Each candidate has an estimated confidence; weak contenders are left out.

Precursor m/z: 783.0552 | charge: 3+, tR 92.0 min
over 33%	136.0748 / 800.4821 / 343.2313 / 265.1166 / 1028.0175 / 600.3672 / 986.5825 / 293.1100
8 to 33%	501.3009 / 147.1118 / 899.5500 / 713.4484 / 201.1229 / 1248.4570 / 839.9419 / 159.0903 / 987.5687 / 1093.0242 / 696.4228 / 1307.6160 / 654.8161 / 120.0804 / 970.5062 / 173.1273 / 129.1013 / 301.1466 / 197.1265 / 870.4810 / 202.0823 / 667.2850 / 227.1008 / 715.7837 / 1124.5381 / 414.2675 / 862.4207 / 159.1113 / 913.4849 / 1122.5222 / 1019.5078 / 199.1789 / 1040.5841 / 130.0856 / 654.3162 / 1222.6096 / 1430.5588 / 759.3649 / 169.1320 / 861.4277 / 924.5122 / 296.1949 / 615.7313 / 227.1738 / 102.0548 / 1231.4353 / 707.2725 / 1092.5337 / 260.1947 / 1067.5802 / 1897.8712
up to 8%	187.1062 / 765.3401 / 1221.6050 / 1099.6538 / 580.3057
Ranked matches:
1. YEDNFDQLSNLSVSIVSAPVK and a sodium ion in place of a proton (+21.982 Da), position not fixed by the fragments, probability 90%
Measured neutral mass: 2346.144 Da
Fragment annotation: {"y1+": 147.1118, "y3+": 343.2313, "y4+": 414.2675, "y5+": 501.3009, "y6+": 600.3672, "y7+": 713.4484, "y8+": 800.4821, "y9+": 899.5500, "y10+": 986.5825, "y11+": 1099.6538, "y16++": 839.9419, "y17++": 913.4849, "y18++": 970.5062, "y19++": 1028.0175, "y20++": 1092.5337, "b2+": 293.1100, "b10+": 1248.4570, "y1-H2O+": 129.1013, "y1-NH3+": 130.0856, "y7-NH3+": 696.4228, "y19-NH3++": 1019.5078, "b10-NH3+": 1231.4353, "b12-H2O+": 1430.5588, "a2+": 265.1166, "int. SV-CO": 159.1113, "int. PV-CO": 169.1320, "int. LS-CO": 173.1273, "int. SV": 187.1062, "int. PV": 197.1265, "int. LS": 201.1229, "int. SN": 202.0823, "E immonium": 102.0548, "F immonium": 120.0804, "Y immonium": 136.0748}

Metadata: Source species: Marchantia polymorpha. Sample conditions: run type: fraction series; material: thallus with rhizoids; pooled conditions: Tak-1, Tak-2, Mpfer-1, Mpmri-1; extract: strong cation exchange fractionation; fraction: SCX fraction 5. For digestion, trypsin was used. Instrument: Q Exactive Plus, HCD.